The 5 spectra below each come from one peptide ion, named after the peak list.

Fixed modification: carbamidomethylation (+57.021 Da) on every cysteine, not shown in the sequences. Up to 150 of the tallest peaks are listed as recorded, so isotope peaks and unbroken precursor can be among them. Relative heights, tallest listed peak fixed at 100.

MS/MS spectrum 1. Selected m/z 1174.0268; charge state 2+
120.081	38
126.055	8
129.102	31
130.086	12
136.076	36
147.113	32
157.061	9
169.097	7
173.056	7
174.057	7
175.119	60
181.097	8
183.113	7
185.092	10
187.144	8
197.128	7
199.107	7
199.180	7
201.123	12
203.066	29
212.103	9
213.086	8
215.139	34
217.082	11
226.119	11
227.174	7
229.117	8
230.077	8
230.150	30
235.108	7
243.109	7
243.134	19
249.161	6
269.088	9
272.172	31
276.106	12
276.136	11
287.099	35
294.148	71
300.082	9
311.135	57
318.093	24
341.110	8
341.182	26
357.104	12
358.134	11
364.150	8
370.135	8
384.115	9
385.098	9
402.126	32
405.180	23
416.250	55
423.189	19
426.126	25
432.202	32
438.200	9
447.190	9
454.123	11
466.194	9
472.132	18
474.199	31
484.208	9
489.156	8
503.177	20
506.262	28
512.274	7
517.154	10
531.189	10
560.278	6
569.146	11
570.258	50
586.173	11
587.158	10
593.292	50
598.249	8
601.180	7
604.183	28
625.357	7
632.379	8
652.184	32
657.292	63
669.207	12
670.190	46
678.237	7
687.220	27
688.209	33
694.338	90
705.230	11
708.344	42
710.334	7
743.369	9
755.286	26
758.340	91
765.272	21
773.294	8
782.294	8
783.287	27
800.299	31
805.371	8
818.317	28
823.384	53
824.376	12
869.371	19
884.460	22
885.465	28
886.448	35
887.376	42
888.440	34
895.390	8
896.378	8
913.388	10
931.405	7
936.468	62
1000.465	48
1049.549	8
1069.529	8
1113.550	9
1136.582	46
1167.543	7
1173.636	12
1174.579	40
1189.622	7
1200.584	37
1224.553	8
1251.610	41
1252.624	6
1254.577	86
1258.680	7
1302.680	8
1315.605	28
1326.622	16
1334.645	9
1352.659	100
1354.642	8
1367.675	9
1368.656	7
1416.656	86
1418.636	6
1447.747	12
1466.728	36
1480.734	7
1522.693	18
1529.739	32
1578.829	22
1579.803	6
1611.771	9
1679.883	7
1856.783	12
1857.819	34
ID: SDN(+0.98)GNDTLLTDSILETSFEM(+15.99)K
Reliability: high
Competing matches: none found
Theoretical neutral mass: 2346.0421 Da | Precursor error: -1.3 ppm | Matched intensity: 51% | Stretches of unproven order: S1-D2, G4-N5
Ion assignments:
ion	m/z
y12-CH4SO+	1352.66
y6+	758.34
y6-CH4SO+	694.34
y12+	1416.66
y2+	294.15
y5+	657.29
y8-CH4SO+	936.47
y7-CH4SO+	823.38
y4+	570.26
y5-CH4SO+	593.29
y8+	1000.47
y10-CH4SO+	1136.58
y7+	887.38
y11-CH4SO+	1251.61
immonium F	120.08
y10+	1200.58
N(+0.98)GN internal	287.10
b7-NH3+	688.21
y1+	147.11
DN(+0.98)GN internal	402.13
y13+	1529.74
y1-H2O+	129.10
b8-H2O+	800.30
y2-CH4SO+	230.15
b2+	203.07
b8+	818.32
b6+	604.18
y4-CH4SO+	506.26
y11+	1315.61
b7-H2O+	687.22
b3+	318.09
y3-H2O+	405.18
y14-CH4SO+	1578.83
y7-H2O+	869.37
y3+	423.19
b5-NH3+	472.13
b4-H2O+	357.10
y1-NH3+	130.09
b6-H2O+	586.17
b7+	705.23
y2-H2O+	276.14
b9-H2O+	913.39
b6-NH3+	587.16
b3-H2O+	300.08
y9+	1113.55
y9-CH4SO+	1049.55
b5+	489.16
SFE internal	364.15
b9+	931.41
y15-CH4SO+	1679.88
y11-CH4SO+ isotope	1252.62

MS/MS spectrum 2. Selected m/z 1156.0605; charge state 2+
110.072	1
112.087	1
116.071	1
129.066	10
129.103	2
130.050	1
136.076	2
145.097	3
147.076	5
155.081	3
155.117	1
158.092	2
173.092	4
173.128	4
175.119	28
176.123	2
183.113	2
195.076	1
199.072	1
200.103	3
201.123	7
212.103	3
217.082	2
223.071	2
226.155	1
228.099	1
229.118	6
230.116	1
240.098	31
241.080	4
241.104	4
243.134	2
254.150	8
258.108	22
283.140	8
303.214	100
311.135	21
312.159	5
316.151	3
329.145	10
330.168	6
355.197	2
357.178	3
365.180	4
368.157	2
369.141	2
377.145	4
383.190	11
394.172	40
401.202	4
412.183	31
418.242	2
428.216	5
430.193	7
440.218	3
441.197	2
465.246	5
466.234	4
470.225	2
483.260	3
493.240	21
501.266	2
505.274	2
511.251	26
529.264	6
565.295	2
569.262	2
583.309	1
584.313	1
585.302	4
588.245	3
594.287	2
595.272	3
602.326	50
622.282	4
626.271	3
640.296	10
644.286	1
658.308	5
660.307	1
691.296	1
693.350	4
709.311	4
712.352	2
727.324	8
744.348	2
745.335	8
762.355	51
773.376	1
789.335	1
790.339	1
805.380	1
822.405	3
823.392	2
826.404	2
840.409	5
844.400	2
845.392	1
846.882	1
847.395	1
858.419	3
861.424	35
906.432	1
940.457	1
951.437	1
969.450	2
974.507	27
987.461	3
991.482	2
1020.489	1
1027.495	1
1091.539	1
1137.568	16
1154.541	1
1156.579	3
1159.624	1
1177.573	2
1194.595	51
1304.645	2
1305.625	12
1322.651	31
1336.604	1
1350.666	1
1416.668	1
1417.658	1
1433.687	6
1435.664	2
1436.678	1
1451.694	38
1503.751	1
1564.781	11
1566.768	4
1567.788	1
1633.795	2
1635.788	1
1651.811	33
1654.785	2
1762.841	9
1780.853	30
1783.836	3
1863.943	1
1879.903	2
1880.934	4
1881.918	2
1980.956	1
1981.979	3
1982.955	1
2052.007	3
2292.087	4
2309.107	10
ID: EQATVESLEQGYIVCPSDKR at M+2
Reliability: high
Competing matches: none found
Theoretical neutral mass: 2308.1005 Da | Matched intensity: 77% | Stretches of unproven order: E1-Q2
Ion assignments:
ion	m/z
y2+	303.21
y10+	1194.60
y6+	762.36
y5+	602.33
y12+	1451.69
y7+	861.42
y14+	1651.81
b2-H2O+	240.10
b4-H2O+	412.18
y11+	1322.65
y15+	1780.85
y1+	175.12
y8+	974.51
b5-H2O+	511.25
b2+	258.11
b3-H2O+	311.14
y9+	1137.57
y11-NH3+	1305.63
y13+	1564.78
b6-H2O+	640.30
prec+	2309.11
b3+	329.15
y15-H2O+	1762.84
b7+	745.34
b7-H2O+	727.32
TV internal	201.12
b4+	430.19
b5+	529.26
y12-H2O+	1433.69
VE internal	229.12
TVE internal	330.17
b6+	658.31
b8-H2O+	840.41
LEQG internal	428.22
TV-CO internal	173.13
ATVE internal	401.20
AT internal	173.09
y5-NH3+	585.30
b2-NH3+	241.08
b2-H2O+ isotope	241.10
AT-CO internal	145.10
QA internal	200.10
AT-H2O internal	155.08
y18+	2052.01
b8+	858.42
b9+	987.46
VES internal	316.15
y3+	418.24
b9-H2O+	969.45
LE internal	243.13
a5+	501.27
y4+	505.27
y6-H2O+	744.35
y1+ isotope	176.12
TV-H2O internal	183.11
y10-NH3+	1177.57
y1-NH3+	158.09
y14-H2O+	1633.80
y11-H2O+	1304.65
y14++	826.40
y7-NH3+	844.40
immonium Y	136.08
ES internal	217.08
y5-H2O+	584.31
y17+	1980.96
y16++	940.46
ES-H2O internal	199.07
immonium R-NH3	112.09
a2+	230.12

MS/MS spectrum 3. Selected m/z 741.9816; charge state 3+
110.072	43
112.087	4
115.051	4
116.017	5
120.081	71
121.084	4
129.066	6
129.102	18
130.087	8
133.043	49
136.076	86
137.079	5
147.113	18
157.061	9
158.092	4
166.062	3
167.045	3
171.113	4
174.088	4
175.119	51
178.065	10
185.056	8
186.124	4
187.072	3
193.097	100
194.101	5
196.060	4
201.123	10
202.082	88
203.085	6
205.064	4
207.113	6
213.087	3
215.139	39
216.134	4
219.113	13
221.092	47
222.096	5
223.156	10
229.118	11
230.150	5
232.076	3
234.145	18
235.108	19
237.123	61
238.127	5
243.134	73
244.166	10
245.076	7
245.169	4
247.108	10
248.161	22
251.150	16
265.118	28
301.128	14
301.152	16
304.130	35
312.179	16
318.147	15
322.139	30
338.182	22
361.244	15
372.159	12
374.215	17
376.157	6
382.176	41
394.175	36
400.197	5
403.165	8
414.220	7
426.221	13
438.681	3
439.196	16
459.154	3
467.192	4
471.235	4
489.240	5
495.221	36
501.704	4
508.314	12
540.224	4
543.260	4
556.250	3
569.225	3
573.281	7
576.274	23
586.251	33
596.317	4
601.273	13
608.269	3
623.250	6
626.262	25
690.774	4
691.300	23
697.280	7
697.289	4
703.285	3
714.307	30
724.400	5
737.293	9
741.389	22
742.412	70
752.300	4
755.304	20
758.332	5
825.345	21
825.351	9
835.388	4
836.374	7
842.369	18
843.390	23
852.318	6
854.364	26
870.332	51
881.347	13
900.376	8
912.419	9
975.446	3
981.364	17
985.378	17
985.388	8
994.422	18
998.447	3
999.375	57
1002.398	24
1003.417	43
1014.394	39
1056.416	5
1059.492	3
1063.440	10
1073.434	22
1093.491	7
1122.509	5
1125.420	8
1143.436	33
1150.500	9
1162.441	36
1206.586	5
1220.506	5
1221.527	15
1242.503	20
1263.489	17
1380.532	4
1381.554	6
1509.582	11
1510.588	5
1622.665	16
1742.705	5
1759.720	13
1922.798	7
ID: SNVYHLECFACQQCNHR at M+1
Reliability: high
Competing matches: none found
Theoretical neutral mass: 2221.9204 Da | Matched intensity: 35% | Stretches of unproven order: S1-N2
Ion assignments:
ion	m/z
b2+	202.08
immonium Y	136.08
immonium F	120.08
y1+	175.12
immonium C(cam)	133.04
b8+	1003.42
immonium H	110.07
y4+	586.25
y5+	714.31
y7+	1002.40
b7+	843.39
y8+	1073.43
y6-NH3+	825.35
y6+	842.37
y7-NH3+	985.38
y12+	1622.67
b3+	301.15
y2+	312.18
b10+	1221.53
b5+	601.27
y3+	426.22
y13+	1759.72
y11+	1509.58
b9+	1150.50
b2-NH3+	185.06
LEC internal	403.17
a5+	573.28
y5-NH3+	697.28
y14+	1922.80
b2+ isotope	203.09
b11+	1381.55
VYH internal	400.20
a9+	1122.51
y11+ isotope	1510.59
y8-NH3+	1056.42
immonium Y isotope	137.08
y9+	1220.51
y13-NH3+	1742.71
y10+	1380.53
immonium F isotope	121.08
a2+	174.09
HLEC internal	540.22
YHLE internal	543.26
y1-NH3+	158.09
immonium R-NH3	112.09
y10++	690.77
y7++	501.70
y4-NH3+	569.23

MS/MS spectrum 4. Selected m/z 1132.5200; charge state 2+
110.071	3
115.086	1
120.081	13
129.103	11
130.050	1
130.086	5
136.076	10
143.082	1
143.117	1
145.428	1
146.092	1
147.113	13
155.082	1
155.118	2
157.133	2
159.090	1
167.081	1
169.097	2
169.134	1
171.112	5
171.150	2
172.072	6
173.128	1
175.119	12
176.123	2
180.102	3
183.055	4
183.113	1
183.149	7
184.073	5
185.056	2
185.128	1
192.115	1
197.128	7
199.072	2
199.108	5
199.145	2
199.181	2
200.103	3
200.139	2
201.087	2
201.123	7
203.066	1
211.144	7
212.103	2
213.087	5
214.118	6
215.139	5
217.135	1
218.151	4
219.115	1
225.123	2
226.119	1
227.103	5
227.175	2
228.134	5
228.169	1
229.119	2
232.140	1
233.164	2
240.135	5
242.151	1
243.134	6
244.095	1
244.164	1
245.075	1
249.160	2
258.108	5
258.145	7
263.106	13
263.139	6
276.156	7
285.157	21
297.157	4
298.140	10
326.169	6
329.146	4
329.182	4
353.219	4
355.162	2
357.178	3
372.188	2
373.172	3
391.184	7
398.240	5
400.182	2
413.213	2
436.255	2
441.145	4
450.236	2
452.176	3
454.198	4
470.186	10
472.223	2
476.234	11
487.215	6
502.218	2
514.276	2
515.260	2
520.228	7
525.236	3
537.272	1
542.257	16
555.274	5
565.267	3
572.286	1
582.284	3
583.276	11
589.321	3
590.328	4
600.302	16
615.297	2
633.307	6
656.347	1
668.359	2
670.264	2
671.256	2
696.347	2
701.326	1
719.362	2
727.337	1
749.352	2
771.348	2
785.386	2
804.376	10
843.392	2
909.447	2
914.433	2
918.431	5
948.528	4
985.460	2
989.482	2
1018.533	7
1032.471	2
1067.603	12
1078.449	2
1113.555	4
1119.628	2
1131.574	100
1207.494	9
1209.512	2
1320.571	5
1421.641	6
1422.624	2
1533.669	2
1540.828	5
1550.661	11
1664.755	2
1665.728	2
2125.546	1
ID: DSLGNLIETIECNGNIEDEK at M+1
Reliability: high
Competing matches: none found
Theoretical neutral mass: 2262.0322 Da | Matched intensity: 30% | Stretches of unproven order: D1-S2, L3-G4, G14-N15
Ion assignments:
ion	m/z
LGN internal	285.16
b6+	600.30
y1+	147.11
b6-NH3+	583.28
y13+	1550.66
y1-H2O+	129.10
y7+	804.38
b3-H2O+	298.14
b5-NH3+	470.19
y10+	1207.49
y3+	391.18
y4+	520.23
y2+	276.16
y2-H2O+	258.15
y5+	633.31
y12+	1421.64
b5+	487.22
y11+	1320.57
y8+	918.43
y1-NH3+	130.09
LGNL internal	398.24
b4+	373.17
NIE internal	357.18
b6-H2O+	582.28
SLGN internal	372.19
y9+	1078.45
y4-H2O+	502.22
b4-H2O+	355.16
y5-H2O+	615.30
b2-H2O+	185.06
b2+	203.07

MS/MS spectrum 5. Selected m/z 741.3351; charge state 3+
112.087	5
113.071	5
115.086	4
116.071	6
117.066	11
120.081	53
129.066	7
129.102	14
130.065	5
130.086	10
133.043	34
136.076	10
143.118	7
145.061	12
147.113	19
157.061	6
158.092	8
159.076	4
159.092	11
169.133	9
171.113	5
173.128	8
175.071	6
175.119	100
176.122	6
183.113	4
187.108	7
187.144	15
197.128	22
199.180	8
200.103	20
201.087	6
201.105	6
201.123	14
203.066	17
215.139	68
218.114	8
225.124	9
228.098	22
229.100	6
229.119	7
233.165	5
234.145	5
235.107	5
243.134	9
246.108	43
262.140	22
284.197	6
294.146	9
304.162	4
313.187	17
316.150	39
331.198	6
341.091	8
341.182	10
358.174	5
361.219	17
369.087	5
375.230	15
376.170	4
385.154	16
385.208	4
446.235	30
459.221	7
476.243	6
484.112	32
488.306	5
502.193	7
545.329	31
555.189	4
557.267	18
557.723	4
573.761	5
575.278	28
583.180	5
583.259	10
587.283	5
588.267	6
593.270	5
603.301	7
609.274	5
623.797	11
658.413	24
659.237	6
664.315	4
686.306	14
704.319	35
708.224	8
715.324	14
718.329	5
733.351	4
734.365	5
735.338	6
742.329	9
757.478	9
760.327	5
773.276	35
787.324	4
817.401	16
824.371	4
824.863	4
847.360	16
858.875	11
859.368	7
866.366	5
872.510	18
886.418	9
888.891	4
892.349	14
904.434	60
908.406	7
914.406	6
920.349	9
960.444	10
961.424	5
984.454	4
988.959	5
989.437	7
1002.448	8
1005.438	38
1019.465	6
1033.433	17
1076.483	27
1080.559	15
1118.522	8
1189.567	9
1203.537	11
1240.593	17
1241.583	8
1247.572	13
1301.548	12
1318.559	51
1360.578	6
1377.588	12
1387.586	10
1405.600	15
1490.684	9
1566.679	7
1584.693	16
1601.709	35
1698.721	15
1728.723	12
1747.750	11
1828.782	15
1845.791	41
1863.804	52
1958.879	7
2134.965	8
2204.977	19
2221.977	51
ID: SGTIFDNFLIGDSIEEAAER with a calcium ion in place of two protons (+37.947 Da) (unlocalised)
Reliability: fairly high
Competing matches: none found
Ion assignments:
ion	m/z
y1+	175.12
TI internal	215.14
y8+	904.43
immonium F	120.08
y16+	1863.80
b12+	1318.56
prec+	2221.98
b3+	246.11
y16-H2O+	1845.79
DSI internal	316.15
a9+	1005.44
y6+	704.32
b7+	773.28
y4+	446.24
y5+	575.28
y10+	1076.48
b3-H2O+	228.10
TI-H2O internal	197.13
y5-H2O+	557.27
DS internal	203.07
b9+	1033.43
y7+	817.40
TI-CO internal	187.14
y15-H2O+	1698.72
b13+	1405.60
a8+	892.35
y6-H2O+	686.31
SI internal	201.12
b2+	145.06
b11+	1203.54
y15++	858.88
a2+	117.07
b13-H2O+	1387.59
b4-H2O+	341.18
y11+	1189.57
y8-H2O+	886.42
b8+	920.35
IE internal	243.13
IE-H2O internal	225.12
y1-NH3+	158.09
y19+	2134.97
SI-CO internal	173.13
a3+	218.11
y17-H2O+	1958.88
IG-CO internal	143.12
LIG internal	284.20
y1+ isotope	176.12
EA internal	201.09
prec-H2O+++	735.34
b3-H2O+ isotope	229.10
b6+	659.24
DS-CO internal	175.07
y9+	1019.47
immonium R-NH3	112.09
IG internal	171.11
y3-NH3+	358.17
y2+	304.16
SI-H2O internal	183.11
GT internal	159.08

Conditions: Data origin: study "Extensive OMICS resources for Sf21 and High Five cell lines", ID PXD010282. Species in the dataset: Spodoptera frugiperda and Trichoplusia ni. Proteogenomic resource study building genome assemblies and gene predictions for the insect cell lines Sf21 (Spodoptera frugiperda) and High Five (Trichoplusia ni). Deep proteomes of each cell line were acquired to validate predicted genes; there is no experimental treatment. Protease: trypsin. These are deconvoluted peaks, so an ion of higher charge, the precursor included, can appear at its 1+ m/z.